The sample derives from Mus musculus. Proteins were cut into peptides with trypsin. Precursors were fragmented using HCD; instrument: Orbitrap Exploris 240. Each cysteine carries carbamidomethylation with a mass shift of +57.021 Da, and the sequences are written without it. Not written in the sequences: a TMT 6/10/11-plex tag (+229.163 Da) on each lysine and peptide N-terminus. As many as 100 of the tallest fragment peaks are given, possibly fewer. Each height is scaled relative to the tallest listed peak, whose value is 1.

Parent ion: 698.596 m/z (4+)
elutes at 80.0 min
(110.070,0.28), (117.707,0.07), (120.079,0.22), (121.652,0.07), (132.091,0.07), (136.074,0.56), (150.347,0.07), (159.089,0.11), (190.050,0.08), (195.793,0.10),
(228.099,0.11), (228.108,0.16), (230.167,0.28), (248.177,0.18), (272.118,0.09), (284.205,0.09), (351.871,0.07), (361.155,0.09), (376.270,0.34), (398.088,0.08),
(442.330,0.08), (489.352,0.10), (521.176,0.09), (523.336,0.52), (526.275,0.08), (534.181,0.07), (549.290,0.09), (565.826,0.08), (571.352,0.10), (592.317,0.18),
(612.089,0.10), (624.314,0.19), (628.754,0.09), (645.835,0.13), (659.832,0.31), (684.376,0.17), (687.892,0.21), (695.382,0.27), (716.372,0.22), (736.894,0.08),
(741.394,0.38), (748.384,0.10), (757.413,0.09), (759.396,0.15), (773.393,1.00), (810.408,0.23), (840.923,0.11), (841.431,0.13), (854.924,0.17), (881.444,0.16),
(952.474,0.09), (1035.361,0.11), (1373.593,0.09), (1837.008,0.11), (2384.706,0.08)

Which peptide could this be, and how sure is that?
FPNRLNM[+15.9949]EAINYMAADGDFK (confidence 0.99)

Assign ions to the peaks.
120.079 is immonium F | 136.074 is immonium Y | 230.167 is intact tag | 376.270 is y1 | 523.336 is y2 | 624.314 is b8^2+ | 659.832 is b9^2+ | 695.382 is y4 | 716.372 is b10^2+ | 773.393 is b11^2+ | 810.408 is y5 | 854.924 is b12^2+ | 881.444 is y6 | 952.474 is y7